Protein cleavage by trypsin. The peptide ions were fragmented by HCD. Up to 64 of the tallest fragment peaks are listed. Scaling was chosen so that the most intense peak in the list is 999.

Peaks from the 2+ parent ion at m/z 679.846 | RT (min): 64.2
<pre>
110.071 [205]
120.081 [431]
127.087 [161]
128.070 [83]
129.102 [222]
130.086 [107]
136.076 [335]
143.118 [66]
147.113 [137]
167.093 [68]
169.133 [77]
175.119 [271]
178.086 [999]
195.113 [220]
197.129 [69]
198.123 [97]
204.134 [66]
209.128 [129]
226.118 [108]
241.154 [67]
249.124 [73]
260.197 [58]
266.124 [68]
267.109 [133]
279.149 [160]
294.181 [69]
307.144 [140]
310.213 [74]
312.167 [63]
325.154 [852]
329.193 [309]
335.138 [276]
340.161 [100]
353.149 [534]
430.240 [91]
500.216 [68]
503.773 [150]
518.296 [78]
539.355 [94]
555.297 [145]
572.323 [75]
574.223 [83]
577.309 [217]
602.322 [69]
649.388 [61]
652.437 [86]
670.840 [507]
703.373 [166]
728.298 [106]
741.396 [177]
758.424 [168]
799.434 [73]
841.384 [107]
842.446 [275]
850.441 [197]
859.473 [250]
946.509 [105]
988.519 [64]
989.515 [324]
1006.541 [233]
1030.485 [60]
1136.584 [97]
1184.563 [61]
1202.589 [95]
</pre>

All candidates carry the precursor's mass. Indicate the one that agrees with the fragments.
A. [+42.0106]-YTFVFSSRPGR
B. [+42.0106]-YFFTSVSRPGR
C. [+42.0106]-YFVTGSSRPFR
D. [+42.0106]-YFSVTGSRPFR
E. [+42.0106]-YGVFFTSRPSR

Chosen: B ([+42.0106]-YFFTSVSRPGR). The matched b and y ions number 6 for A, 12 for B, 6 for C, 6 for D and 5 for E.

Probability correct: 99%
Fragment matches: F immonium 120.081 | Y immonium 136.076 | y1 175.119 | a1 178.086 | internal FT 249.124 | y3-NH3 312.167 | a2 325.154 | y3 329.193 | b2-H2O 335.138 | b2 353.149 | y8^2+ 430.240 | b3 500.216 | y9^2+ 503.773 | y5-NH3 555.297 | y5 572.323 | y10^2+ 577.309 | precursor-H2O^2+ 670.840 | y7-NH3 741.396 | y7 758.424 | y8-NH3 842.446 | y8 859.473 | y9-NH3 989.515 | y9 1006.541 | y10-NH3 1136.584 | b10 1184.563